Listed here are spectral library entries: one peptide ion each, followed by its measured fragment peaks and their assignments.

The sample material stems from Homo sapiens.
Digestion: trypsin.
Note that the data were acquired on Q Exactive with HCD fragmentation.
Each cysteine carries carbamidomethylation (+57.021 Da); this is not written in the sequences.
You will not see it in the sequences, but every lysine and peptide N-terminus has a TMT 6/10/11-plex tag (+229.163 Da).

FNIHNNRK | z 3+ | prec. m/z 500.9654
138.066 2
175.119 7
178.134 8
188.160 3
223.156 38
230.170 37 intact tag
234.124 2
248.181 12
251.150 28
358.230 2
376.276 17 y1
377.239 2 b1
396.204 8
436.783 10
449.264 2 y5++
463.286 2 a2
468.783 6
472.327 6
473.329 100
485.255 2 b6++
491.281 16 b2
495.289 5 precursor-NH3+++
522.314 2
529.241 2
563.311 2 b7++
572.316 14
576.372 5 a3
588.356 2
604.368 8 b3
629.396 3 y3-NH3
663.367 2
671.880 7
672.380 11
673.885 11
743.438 5 y4-NH3
751.419 6
864.498 3
880.491 2 y5-NH3
897.523 2 y5
1184.638 2
Conf.: confident, 99%

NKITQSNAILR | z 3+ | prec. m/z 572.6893
156.123 6
158.093 9 y1-NH3
173.149 6
175.119 45 y1
186.153 8
230.170 70 intact tag
248.181 24
263.191 6
271.176 7 y2-NH3
321.155 6
337.241 12
344.213 9 b1
351.238 18 b2++
376.276 18
393.783 10
407.781 10 b3++
458.305 12 b4++
489.360 6
498.773 6
522.334 13 b5++
546.354 9
565.849 11 b6++
567.015 11 precursor-NH3+++
622.871 54 b7++
644.393 7
658.390 34 b8++
659.439 6
673.398 7 y6
686.929 6 y10++
714.931 8 b9++
743.950 8
772.461 8
780.470 11
780.972 100
784.435 5 y7-NH3
801.458 8 y7
902.504 16 y8
1015.592 11 y9
1388.806 9
1405.821 27
Conf.: confident, 99%

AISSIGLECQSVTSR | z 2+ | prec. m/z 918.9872
138.055 11
158.092 10 y1-NH3
173.149 12
175.119 25 y1
230.170 94 intact tag
262.150 10 y2
273.212 45 a1
289.096 12 int(CQ)
301.207 100 b1
358.229 14
386.297 22 a2
414.291 56 b2
445.259 17
501.324 29 b3
558.345 10
560.359 10 a4
570.345 15 b4-H2O
588.355 46 b4
673.443 10 a5
683.427 8 b5-H2O
687.386 23
701.441 20 b5
758.459 42 b6
788.437 8
837.388 26 y7
871.544 24 b7
903.981 8
909.978 13 precursor-H2O++
910.479 16 precursor-NH3++
966.431 12 y8
1000.584 30 b8
1136.535 59 y10
1249.616 17 y11
1336.656 24 y12
1423.681 60 y13
1536.765 32 y14
1607.802 21
1664.827 13
1678.849 27
1682.848 88
Conf.: confident, 99%